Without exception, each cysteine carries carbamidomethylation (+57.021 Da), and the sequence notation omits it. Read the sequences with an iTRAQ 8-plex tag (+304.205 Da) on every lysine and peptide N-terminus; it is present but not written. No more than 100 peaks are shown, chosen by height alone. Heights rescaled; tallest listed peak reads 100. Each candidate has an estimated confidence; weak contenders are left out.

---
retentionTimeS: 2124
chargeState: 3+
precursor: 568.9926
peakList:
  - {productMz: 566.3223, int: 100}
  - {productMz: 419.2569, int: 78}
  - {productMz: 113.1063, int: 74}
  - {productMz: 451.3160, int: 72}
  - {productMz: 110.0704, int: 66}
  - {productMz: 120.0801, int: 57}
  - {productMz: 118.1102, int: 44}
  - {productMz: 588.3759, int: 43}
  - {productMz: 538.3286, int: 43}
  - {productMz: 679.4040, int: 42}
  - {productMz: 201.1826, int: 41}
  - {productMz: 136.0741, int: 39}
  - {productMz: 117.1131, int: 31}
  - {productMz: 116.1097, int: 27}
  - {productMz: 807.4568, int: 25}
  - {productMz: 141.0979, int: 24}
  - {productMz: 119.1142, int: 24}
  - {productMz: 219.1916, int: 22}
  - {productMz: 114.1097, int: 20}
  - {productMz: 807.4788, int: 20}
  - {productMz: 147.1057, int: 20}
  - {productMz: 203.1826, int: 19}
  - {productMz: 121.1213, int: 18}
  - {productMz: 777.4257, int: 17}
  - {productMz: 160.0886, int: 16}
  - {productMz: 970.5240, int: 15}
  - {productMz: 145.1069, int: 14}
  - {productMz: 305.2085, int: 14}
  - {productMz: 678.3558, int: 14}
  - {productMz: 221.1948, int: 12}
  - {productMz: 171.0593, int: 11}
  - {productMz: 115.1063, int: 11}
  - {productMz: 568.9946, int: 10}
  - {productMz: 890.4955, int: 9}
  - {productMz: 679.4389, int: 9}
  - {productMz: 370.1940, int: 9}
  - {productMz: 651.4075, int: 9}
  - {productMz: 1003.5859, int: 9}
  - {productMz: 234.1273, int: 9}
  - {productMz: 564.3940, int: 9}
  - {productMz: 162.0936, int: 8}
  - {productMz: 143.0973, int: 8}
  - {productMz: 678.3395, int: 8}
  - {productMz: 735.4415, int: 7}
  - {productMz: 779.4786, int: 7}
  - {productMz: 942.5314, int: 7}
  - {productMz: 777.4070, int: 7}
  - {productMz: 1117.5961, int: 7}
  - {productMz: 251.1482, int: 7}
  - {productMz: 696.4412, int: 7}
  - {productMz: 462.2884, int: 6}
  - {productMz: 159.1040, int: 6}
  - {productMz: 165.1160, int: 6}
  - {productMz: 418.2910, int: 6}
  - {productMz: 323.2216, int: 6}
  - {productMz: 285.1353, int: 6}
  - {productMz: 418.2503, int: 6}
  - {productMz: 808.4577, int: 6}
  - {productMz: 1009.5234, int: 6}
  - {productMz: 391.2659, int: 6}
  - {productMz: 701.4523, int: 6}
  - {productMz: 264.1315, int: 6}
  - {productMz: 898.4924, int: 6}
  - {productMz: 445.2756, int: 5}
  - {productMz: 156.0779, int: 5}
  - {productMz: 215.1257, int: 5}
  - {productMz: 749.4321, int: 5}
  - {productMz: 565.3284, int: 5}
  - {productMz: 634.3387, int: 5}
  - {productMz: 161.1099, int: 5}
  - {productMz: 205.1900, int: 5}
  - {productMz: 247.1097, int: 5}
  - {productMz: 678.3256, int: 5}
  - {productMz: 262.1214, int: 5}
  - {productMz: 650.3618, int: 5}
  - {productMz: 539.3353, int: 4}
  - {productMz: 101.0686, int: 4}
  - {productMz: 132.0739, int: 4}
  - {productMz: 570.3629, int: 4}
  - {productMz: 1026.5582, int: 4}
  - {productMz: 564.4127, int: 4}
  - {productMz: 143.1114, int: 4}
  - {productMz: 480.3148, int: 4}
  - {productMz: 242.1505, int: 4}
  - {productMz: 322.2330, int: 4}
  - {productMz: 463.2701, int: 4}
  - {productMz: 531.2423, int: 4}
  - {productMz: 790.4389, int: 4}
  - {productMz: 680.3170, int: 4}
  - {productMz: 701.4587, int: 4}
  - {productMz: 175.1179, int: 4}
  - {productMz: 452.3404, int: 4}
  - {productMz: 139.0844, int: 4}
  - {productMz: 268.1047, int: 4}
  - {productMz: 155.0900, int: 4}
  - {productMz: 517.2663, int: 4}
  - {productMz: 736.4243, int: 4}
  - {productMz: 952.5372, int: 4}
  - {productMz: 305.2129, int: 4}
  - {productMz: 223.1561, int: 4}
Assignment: NFIQYFHK
ID confidence: 99%
Modifications: only the fixed ones | Formula: C68[13C]14H121N19[15N]2O18 | Precursor error: -2.9 ppm | Intensity explained: 59% | Neutral mass: 1703.956 Da
Explained peaks:
110.0704: immonium H
113.1063: tag reporter
114.1097: tag reporter
115.1063: tag reporter
116.1097: tag reporter
117.1131: tag reporter
118.1102: tag reporter
119.1142: tag reporter
121.1213: tag reporter
136.0741: immonium Y
242.1505: IQ internal
285.1353: FH internal
305.2129: whole tag
391.2659: a1
419.2569: b1
451.3160: y1
538.3286: a2
539.3353: a2 isotope
566.3223: b2
568.9946: p+++
570.3629: y2-H2O
588.3759: y2
651.4075: a3
679.4040: b3
735.4415: y3
790.4389: b4-NH3
807.4568: b4
808.4577: b4 isotope
898.4924: y4
942.5314: a5
970.5240: b5
1009.5234: y5-NH3
1026.5582: y5
1117.5961: b6

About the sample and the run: Species of origin: Mus musculus. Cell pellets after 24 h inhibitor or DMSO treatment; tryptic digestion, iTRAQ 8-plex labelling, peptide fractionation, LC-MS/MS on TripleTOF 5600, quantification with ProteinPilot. The sample: material: cultured fibroblast cells; time: 24 h treatment; medium: DMEM with 10% fetal bovine serum; mixed in run: normal NIH-3T3 and Ras-transformed NIH-3T3 cells treated with vehicle (DMSO), geldanamycin, PU-H71 or pochoxime A. The peptides come from proteins digested with trypsin. Which instrument? TripleTOF 5600.